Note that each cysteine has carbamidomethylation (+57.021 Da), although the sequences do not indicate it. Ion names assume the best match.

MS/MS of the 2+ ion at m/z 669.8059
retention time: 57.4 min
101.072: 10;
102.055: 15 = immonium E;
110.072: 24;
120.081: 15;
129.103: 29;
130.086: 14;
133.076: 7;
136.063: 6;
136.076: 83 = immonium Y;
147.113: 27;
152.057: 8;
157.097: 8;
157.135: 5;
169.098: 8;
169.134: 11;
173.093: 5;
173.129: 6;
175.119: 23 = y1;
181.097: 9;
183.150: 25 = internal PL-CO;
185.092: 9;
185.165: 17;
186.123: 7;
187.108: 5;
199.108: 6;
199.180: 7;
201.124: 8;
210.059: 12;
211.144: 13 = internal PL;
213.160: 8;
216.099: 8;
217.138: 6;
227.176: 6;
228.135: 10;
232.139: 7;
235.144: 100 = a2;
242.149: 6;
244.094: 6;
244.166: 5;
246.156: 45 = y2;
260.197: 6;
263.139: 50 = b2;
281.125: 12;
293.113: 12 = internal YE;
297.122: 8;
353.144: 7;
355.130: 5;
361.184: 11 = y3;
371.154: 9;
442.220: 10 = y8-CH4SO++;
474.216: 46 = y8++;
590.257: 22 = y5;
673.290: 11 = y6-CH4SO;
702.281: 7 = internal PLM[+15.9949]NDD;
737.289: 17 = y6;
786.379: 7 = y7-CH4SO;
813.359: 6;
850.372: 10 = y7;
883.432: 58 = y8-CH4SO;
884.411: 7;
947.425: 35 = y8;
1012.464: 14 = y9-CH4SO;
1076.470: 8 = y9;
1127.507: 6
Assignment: VYEPLM[+15.9949]NDDAR
Certainty: near certain
Elemental formula: C56H87N15O21S | Mass error: +3.8 ppm | Bonds covered: 8 of 10 | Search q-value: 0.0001 | From protein: Phosphatidate cytidylyltransferase, mitochondrial (Y71F9B.2, Q9N4G7) | Species: Caenorhabditis elegans | Observed mass: 1337.597 Da | Order not shown by the fragments: V1-Y2, N7-D8

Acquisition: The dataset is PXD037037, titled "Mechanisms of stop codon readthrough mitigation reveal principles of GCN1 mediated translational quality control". Species in the dataset: Caenorhabditis elegans and Homo sapiens. Proteins were cut into peptides with trypsin. The instrument in this experiment was Q Exactive HF; ions were fragmented by HCD.